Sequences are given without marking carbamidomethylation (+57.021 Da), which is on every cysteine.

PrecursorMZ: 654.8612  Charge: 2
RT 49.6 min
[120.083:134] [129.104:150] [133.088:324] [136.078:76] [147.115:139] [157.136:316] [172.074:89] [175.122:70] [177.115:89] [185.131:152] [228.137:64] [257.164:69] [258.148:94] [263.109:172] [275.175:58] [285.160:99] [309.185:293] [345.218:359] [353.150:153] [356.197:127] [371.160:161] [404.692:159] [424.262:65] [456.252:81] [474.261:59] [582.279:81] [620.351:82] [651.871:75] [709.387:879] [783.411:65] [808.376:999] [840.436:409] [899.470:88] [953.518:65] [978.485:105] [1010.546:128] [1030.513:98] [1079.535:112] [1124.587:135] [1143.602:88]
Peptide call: ALNGLGYFQPTK
Estimated probability: 99%
Lower-ranked matches: none found
Modified residues: none; Elemental formula: C61H93N15O17; Calculated mass: 1307.6874 Da; Precursor mass error: +15.6 ppm; Explained intensity: 37%; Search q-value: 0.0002; Protein: ATP-dependent RNA helicase DbpA (dbpA, A0AAW9K190); Residues: 18-29; Taxon: Carnobacterium maltaromaticum; Residues the ladder does not order: A1-L2, F8-Q9, P10-T11
Explained peaks:
[120.083:134][immonium F] [129.104:150][y1-H2O] [133.088:324][?] [136.078:76][immonium Y] [147.115:139][y1] [157.136:316][a2] [172.074:89][?] [175.122:70][?] [177.115:89][?] [185.131:152][b2] [228.137:64][GLG internal] [257.164:69][?] [258.148:94][?] [263.109:172][?] [275.175:58][?] [285.160:99][LNG internal] [309.185:293][?] [345.218:359][y3] [353.150:153][?] [356.197:127][b4] [371.160:161][?] [404.692:159][?] [424.262:65][?] [456.252:81][y4-NH3] [474.261:59][?] [582.279:81][?] [620.351:82][y5] [651.871:75][?] [709.387:879][?] [783.411:65][y6] [808.376:999][?] [840.436:409][y7] [899.470:88][?] [953.518:65][y8] [978.485:105][?] [1010.546:128][y9] [1030.513:98][?] [1079.535:112][?] [1124.587:135][y10] [1143.602:88][?]
Looks chimeric with: ETTGLPEEFMR, charge 2, m/z 655.32; its peaks: 175.122: y1; 582.279: y4; 808.376: y6; 978.485: y8; 1079.535: y9

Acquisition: Protein cleavage by trypsin. MS/MS on Q Exactive HF-X, fragmentation by HCD.